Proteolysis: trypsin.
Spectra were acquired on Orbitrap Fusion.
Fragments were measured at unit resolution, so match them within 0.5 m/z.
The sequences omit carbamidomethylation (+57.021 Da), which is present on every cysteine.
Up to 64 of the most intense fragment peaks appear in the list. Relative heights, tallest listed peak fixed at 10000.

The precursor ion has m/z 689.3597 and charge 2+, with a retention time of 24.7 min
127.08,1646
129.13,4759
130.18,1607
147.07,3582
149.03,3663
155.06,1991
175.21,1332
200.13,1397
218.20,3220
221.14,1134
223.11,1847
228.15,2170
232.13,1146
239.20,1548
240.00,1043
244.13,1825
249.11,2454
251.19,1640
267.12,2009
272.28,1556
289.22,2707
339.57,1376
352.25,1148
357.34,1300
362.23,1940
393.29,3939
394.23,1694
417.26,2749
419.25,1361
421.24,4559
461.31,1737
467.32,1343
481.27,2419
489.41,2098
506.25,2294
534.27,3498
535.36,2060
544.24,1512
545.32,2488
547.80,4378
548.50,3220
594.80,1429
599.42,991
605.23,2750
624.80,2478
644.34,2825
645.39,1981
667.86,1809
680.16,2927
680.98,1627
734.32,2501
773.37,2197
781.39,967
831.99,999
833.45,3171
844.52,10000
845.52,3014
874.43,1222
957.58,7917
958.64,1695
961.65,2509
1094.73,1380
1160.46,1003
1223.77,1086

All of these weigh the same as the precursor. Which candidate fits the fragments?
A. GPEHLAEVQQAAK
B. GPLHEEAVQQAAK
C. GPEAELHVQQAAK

A, i.e. GPEHLAEVQQAAK.

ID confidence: near certain, 99%
Ion assignments:
127.08	a2
129.13	y1-H2O
147.07	y1
155.06	b2
200.13	y2-H2O
218.20	y2
289.22	y3
393.29	a4
417.26	y4
421.24	b4
481.27	b9++
506.25	a5
534.27	b5
545.32	y5
547.80	y10++
605.23	b6
644.34	y6
734.32	b7
773.37	y7
833.45	b8
844.52	y8
845.52	y8 M+1
957.58	y9
958.64	y9 M+1
1094.73	y10
1160.46	b11
1223.77	y11